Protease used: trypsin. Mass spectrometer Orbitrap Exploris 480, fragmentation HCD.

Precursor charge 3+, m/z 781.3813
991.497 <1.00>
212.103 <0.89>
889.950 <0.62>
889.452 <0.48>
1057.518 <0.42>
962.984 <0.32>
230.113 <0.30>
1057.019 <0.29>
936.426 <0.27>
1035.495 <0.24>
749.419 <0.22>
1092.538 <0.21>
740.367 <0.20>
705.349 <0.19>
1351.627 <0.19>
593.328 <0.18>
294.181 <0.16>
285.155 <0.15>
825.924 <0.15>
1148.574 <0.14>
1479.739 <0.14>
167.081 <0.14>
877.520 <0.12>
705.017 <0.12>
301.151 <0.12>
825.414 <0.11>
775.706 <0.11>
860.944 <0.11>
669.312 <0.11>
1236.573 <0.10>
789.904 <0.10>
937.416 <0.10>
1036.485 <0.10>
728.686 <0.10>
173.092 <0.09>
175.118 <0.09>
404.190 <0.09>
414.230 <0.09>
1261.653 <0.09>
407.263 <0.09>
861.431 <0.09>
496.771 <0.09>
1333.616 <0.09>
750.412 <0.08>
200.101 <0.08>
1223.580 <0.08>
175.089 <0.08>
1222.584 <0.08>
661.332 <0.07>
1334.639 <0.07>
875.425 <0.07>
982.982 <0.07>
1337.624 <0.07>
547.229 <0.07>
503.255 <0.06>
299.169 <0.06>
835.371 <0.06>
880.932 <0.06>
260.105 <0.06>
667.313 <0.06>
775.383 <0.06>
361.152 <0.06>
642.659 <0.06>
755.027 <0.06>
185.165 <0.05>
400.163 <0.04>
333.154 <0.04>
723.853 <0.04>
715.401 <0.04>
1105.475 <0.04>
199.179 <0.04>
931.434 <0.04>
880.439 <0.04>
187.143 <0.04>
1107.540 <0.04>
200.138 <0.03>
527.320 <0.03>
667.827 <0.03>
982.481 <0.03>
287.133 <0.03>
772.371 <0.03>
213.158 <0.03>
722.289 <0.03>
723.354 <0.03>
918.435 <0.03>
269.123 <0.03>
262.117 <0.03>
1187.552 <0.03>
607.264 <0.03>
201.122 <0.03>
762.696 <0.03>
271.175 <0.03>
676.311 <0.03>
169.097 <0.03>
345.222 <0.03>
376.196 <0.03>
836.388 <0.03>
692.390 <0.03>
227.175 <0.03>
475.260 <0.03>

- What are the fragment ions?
  y2 +FK at 294.181, y3 +L at 407.263, y5 +GE at 593.328, y6 +V at 692.390, y7 +G at 749.419, y8 +K at 877.520, y9²⁺ +D at 496.771, y11 +DD at 1222.584, y12 +E at 1351.627, y12²⁺ at 676.311, y13 +K at 1479.739, y13²⁺ at 740.367, y14²⁺ +V at 789.904, y15²⁺ +A at 825.414, y16²⁺ +A at 860.944, y17²⁺ +G at 889.452, y18²⁺ +F at 962.984, y20²⁺ +MG at 1057.019, y20³⁺ at 705.017, y21²⁺ +A at 1092.538, b3 +GTA at 230.113, b4 +M at 361.152, b11 at 991.497, b18²⁺ at 875.425, y12-H2O at 1333.616, y12-H2O²⁺ at 667.313, y17-H2O²⁺ at 880.439, y17-NH3²⁺ at 880.932, y19-H2O²⁺ at 982.481, y19-NH3²⁺ at 982.982, b3-H2O at 212.103, b5-H2O at 400.163, b6-H2O at 547.229, prec-H2O³⁺ at 775.383, prec-NH3³⁺ at 775.706, int GAA at 200.101, int AMG at 260.105, int GFG at 262.117, int GAAV at 299.169, int GFGA at 333.154, y20³⁺ isotope at 705.349, y17²⁺ isotope at 889.950, y20²⁺ isotope at 1057.518, y11 isotope at 1223.580

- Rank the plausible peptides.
  GTAMGFGAAVKEDDDKGVGELFK (confidence 0.99)
Probable second peptide in the scan: TAQLLVTLDDTTDR, charge 2, m/z 781.40; its peaks: b2 at 173.092, y1 at 175.118, b3 at 301.151, b5 at 527.320, y5 at 607.264, y6 at 722.289, y8 at 936.426, y9 at 1035.495, y10 at 1148.574